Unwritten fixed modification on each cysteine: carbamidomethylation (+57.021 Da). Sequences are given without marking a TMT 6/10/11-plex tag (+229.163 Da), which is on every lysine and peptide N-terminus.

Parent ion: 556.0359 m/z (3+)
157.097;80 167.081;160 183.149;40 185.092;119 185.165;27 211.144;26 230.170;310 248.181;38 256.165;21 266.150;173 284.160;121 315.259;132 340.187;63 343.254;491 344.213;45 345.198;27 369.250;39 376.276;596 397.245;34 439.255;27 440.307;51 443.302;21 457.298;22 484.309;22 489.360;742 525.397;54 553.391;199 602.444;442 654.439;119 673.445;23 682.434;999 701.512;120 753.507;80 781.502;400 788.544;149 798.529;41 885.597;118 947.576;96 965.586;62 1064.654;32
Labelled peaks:
m/z 376.28: y1 +K
m/z 489.36: y2 +L
m/z 602.44: y3 +I
m/z 701.51: y4 +V
m/z 788.54: y5 +S
m/z 885.60: y6 +P
m/z 443.30: y6 2+
m/z 343.25: b1 +L
m/z 440.31: b2 +P
m/z 553.39: b3 +I
m/z 682.43: b4 +E
m/z 781.50: b5 +V
m/z 965.59: b7 +PS
m/z 1064.65: b8 +V
m/z 947.58: b7-H2O
m/z 315.26: a1
m/z 525.40: a3
m/z 654.44: a4
m/z 753.51: a5
m/z 157.10: int(PS-CO)
m/z 167.08: int(PS-H2O)
m/z 183.15: int(PI-CO)
m/z 185.09: int(PS)
m/z 211.14: int(PI)
m/z 266.15: int(VPS-H2O)
m/z 284.16: int(VPS)
m/z 340.19: int(PIE)
m/z 397.25: int(PSVI)
m/z 439.26: int(PIEV)
m/z 230.17: whole tag
Putative peptide: LPIEVPSVILK, high
Modifications: only the fixed ones
Elemental formula: C74[13C]8H142N14[15N]2O19
Bonds covered: 10 of 10
Precursor neutral mass: 1665.086 Da
Order not shown by the fragments: none

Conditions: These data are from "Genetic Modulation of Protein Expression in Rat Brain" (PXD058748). Organism of origin: Rattus norvegicus. Conditions of this sample: material: whole brain. Digestion was done with trypsin. Instrument and fragmentation method: Orbitrap Fusion, HCD.